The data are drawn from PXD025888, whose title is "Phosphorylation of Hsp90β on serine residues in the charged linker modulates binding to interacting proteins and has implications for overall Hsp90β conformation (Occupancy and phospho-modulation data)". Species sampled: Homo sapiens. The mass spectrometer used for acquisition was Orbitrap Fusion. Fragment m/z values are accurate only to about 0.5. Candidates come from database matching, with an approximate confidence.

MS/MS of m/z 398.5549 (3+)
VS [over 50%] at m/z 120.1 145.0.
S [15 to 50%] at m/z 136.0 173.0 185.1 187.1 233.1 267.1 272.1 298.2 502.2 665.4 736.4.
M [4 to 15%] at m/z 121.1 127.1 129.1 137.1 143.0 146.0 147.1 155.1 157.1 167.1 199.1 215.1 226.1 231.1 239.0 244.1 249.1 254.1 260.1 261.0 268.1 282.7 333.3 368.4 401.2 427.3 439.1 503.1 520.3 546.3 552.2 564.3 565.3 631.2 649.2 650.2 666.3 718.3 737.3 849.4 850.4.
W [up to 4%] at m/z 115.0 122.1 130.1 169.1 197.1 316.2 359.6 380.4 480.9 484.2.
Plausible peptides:
#1 TAATLATHELR(+10.01)	99%
Modifications: a heavy SILAC label on R11
Molecular formula: C44[13C]6H86N12[15N]4O17
Calculated monoisotopic mass: 1192.6440 Da
Error: -0.9 ppm
Bond coverage: 9 of 10
Source protein: Leucine-rich repeat-containing protein 47 (LRRC47, Q8N1G4)
Protein positions: 371-381
Observed mass: 1192.643 Da
Order taken from the database: T1-A2
Peak annotations: 185.1 [y1 +R(+10.01)]; 298.2 [y2 +L]; 427.3 [y3 +E]; 564.3 [y4 +H]; 282.7 [y4++]; 665.4 [y5 +T]; 333.3 [y5++]; 736.4 [y6 +A]; 849.4 [y7 +L]; 173.0 [b2 +TA]; 244.1 [b3 +A]; 167.1 [y1-H2O]; 546.3 [y4-H2O]; 718.3 [y6-H2O]; 502.2 [y9-H2O++]; 155.1 [b2-H2O]; 226.1 [b3-H2O]; 145.0 [a2]; 565.3 [y4 isotope]; 666.3 [y5 isotope]; 737.3 [y6 isotope]; 850.4 [y7 isotope]